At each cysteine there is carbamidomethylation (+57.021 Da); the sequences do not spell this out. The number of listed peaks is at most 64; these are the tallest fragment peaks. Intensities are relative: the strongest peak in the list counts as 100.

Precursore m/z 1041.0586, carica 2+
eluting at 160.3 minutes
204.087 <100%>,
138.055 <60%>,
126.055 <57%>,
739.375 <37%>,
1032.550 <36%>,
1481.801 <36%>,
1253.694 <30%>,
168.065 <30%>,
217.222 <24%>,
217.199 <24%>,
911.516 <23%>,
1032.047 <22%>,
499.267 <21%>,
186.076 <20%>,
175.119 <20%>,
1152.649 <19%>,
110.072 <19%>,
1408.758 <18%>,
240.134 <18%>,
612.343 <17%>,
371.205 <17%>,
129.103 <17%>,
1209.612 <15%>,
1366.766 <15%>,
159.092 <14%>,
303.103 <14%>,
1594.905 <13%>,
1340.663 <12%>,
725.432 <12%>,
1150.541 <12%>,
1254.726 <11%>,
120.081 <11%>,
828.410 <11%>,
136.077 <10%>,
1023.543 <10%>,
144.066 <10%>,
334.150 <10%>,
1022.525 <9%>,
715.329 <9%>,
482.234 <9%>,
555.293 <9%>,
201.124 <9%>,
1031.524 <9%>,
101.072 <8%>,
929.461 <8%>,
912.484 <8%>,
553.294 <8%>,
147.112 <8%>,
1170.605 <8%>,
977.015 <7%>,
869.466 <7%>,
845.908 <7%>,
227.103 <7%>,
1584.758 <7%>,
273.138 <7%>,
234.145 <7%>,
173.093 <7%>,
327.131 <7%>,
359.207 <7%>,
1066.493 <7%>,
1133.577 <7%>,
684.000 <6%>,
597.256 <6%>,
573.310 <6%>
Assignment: EKDNIDITLQWLIQHSK, probability 99%
PTMs: none
Elemental formula: C93H149N25O29
Theoretical neutral mass: 2080.0953 Da
Matched intensity: 39%
Order not fixed by the main ion series: E1-K2, D3-N4, L9-Q10
Fragment ions: imm(Q) = 101.072, imm(H) = 110.072, y1-H2O+ = 129.103, y1+ = 147.112, imm(W) = 159.092, y2+ = 234.145, b2-H2O+ = 240.134, y3+ = 371.205, y4-NH3+ = 482.234, y4+ = 499.267, y5+ = 612.343, b6+ = 715.329, y6+ = 725.432, b7+ = 828.410, y7+ = 911.516, y15++ = 912.484, b8+ = 929.461, y8-NH3+ = 1022.525, precursor-H2O++ = 1032.047, precursor-NH3++ = 1032.550, y9+ = 1152.649, b10+ = 1170.605, y10+ = 1253.694, y11+ = 1366.766, y12+ = 1481.801, y13+ = 1594.905

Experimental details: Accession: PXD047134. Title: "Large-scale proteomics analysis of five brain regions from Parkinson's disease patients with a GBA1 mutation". The specimen is from Homo sapiens. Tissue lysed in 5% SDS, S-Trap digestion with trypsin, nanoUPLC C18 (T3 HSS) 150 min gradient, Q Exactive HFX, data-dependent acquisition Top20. Recorded for this sample: material: brain tissue; clinical group: idiopathic Parkinson's disease. Proteins were proteolysed with trypsin. Fragmentation by HCD.